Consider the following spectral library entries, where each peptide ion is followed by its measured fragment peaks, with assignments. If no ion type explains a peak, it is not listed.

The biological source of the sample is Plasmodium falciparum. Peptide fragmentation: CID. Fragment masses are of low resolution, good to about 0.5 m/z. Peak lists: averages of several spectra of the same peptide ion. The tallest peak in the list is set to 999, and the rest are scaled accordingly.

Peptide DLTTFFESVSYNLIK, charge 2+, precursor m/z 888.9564
487.34,282 y4
560.36,179 b5-H2O
650.52,410 y5
651.45,189 y5 M+1
737.53,999 y6
738.49,455 y6 M+1
836.64,421 y7
837.56,220 y7 M+1
854.47,305 b7
855.58,173 b7 M+1
923.57,542 y8
924.64,318 y8 M+1
1022.56,428 b9-H2O
1023.63,243 b9-H2O M+1
1052.49,533 y9
1053.66,399 y9 M+1
1127.52,172 b10
1199.67,570 y10
1200.77,394 y10 M+1
1346.77,157 y11
1447.85,130 y12
1630.87,157 b14
1631.92,127 b14 M+1
Confidence: 0.99